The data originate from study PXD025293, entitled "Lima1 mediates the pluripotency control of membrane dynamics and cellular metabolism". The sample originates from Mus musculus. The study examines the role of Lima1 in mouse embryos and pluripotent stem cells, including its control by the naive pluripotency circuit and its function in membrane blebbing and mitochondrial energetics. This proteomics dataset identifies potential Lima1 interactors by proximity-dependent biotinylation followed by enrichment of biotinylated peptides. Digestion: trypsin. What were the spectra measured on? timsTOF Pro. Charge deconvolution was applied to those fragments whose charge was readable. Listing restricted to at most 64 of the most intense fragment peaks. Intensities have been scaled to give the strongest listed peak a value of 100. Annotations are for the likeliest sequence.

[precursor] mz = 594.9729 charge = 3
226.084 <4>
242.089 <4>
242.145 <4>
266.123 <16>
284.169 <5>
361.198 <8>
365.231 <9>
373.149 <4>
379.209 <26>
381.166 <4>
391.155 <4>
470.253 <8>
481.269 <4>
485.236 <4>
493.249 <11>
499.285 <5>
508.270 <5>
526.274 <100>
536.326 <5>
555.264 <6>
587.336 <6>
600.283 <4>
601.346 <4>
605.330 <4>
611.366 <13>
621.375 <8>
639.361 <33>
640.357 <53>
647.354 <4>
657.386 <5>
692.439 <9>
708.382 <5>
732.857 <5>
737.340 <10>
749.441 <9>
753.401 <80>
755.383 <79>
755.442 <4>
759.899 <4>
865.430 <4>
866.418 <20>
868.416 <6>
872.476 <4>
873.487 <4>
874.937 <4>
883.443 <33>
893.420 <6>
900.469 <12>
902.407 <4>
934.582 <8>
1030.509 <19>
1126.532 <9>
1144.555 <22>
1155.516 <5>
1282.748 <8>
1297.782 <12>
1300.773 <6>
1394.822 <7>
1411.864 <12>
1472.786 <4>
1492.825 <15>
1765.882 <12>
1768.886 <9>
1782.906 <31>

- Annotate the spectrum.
  266.12: b2, 284.17: y2, 361.20: b3-H2O, 379.21: b3, 381.17: internal-GWH, 470.25: y3, 508.27: b4-H2O, 526.27: b4, 611.37: a5, 639.36: b5, 640.36: y5, 753.40: b6, 755.38: y6, 865.43: y7-H2O, 866.42: y7-NH3, 872.48: a7, 883.44: y7, 900.47: b7, 1030.51: y8, 1126.53: b9-NH3, 1144.56: y9, 1782.91: precursor

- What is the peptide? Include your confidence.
  HQLFINFQDLGWHK - 99%